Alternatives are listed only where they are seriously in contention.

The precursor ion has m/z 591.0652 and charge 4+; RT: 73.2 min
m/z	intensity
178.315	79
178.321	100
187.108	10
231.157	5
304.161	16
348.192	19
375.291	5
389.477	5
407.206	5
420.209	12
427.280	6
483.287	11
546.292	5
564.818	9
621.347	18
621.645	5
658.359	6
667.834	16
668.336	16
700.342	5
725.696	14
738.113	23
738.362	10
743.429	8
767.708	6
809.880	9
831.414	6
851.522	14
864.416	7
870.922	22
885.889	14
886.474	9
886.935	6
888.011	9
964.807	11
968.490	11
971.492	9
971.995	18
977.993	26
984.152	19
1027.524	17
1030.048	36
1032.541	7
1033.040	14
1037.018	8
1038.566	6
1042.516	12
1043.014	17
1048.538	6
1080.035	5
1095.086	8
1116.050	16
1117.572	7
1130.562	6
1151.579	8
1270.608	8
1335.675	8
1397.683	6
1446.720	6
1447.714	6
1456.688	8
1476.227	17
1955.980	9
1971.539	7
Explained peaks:
mz,ion
1030.05,z(18)^2
304.16,c(3)
1033.04,c(18)^2+i
968.49,c(17)^2
483.29,z(9)^2
886.47,z(15)^2
564.82,z(10)^2
864.42,c(8)
1032.54,c(18)^2
427.28,z(4)
1048.54,c(10)
1397.68,c(12)
Suggested sequence: ASQSISSWLAWYQQKPGKAPK
Est. probability: 90%
Lower-ranked matches: none in contention
Elemental formula: C109H165N29O30
Theoretical neutral mass: 2360.2277 Da
Mass error: +1.7 ppm
Cleavages seen: 8 of 20
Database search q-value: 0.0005
Protein: Immunoglobulin kappa variable 1-5 (IGKV1-5, P01602)
Location: 47-67
Precursor neutral mass: 2360.232 Da

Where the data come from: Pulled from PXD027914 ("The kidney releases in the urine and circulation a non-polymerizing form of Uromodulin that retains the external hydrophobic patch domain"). The sample was obtained from Homo sapiens. Sample conditions: method: Orbitrap Fusion Lumos, trypsin digest, EThcD. The protein sample was treated with trypsin for digestion. Fragmentation: EThcD.